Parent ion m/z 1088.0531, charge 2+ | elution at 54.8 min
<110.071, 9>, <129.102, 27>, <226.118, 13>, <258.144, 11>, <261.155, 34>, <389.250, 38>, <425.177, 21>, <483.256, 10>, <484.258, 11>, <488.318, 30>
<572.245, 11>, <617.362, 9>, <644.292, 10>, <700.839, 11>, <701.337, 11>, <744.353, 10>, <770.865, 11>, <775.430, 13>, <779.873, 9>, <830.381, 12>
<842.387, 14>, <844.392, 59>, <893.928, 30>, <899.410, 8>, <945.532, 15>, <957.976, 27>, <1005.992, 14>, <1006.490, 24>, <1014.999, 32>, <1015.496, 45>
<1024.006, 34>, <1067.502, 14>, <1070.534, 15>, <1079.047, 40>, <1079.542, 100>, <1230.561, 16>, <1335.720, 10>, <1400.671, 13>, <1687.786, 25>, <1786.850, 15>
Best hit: [Acetyl]-SSAHFNRGPAYGLSAEVKNK - very high
Molecular formula: C95H147N29O30 | Calculated mass: 2174.0869 Da | Precursor mass error: +2.2 ppm | Intensity explained: 89% | Bonds covered: 14 of 19 | Observed mass: 2174.092 Da | Order not fixed by the main ion series: S1-H4, N6-R7, P9-A10
Explained peaks: immonium H 110.071, y1-18 129.102, GPA internal 226.118, GLS internal 258.144, y2 261.155, y3 389.250, b4 425.177, y4 488.318, b5 572.245, y5 617.362, b12(2+) 644.292, b13(2+) 700.839, b13(2+)+i 701.337, b14(2+) 744.353, b15-18(2+) 770.865, y7 775.430, b15(2+) 779.873, b7 842.387, b16(2+) 844.392, b17(2+) 893.928, b8 899.410, y9 945.532, b18(2+) 957.976, b19-18(2+) 1005.992, b19-17(2+) 1006.490, b19(2+) 1014.999, b19(2+)+i 1015.496, b10 1067.502, p-18(2+) 1079.047, p-17(2+) 1079.542, b11 1230.561, b13 1400.671, b16 1687.786, b17 1786.850

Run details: The origin of the sample is Homo sapiens. Digest: trypsin. Which fragmentation method? HCD.